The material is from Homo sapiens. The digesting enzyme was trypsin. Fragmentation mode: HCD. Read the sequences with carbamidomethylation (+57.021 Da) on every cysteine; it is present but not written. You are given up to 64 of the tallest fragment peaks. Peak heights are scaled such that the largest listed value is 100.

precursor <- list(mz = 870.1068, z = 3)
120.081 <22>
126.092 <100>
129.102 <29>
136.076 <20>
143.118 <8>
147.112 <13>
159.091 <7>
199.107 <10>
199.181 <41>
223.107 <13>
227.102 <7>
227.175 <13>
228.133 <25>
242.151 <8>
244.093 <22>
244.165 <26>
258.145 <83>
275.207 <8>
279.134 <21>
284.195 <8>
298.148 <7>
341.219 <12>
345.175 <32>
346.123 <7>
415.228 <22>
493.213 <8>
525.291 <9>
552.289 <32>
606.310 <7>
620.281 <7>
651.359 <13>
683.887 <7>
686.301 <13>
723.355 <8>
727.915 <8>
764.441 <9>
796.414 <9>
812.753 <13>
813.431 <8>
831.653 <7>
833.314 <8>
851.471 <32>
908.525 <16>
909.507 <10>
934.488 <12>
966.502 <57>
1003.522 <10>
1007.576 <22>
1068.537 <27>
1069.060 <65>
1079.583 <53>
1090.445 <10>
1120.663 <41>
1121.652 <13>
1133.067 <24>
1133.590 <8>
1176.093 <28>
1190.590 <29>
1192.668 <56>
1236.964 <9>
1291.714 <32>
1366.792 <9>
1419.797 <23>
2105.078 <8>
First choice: [Acetyl]-SKSEETQEEVQVLLDSLVHGNPK
Match probability: 0.95
Monoisotopic mass: 2607.3028 Da | Explained intensity: 48% | Cleavages seen: 15 of 22 | Protein match: Armadillo-like helical domain containing protein 1 (ARMH1, Q6PIY5) | Neutral mass: 2607.299 Da
Fragment matches: 129.102 y1-H2O | 147.112 y1 | 199.181 internal LL-CO | 227.175 internal LL | 228.133 internal VQ | 244.165 y2 | 258.145 b2 | 341.219 internal QVL | 345.175 b3 | 346.123 internal SEE | 415.228 y4 | 552.289 y5 | 651.359 y6 | 686.301 b6-H2O | 764.441 y7 | 851.471 y8 | 966.502 y9 | 1003.522 y18++ | 1079.583 y10 | 1090.445 b9 | 1176.093 y21++ | 1192.668 y11 | 1419.797 y13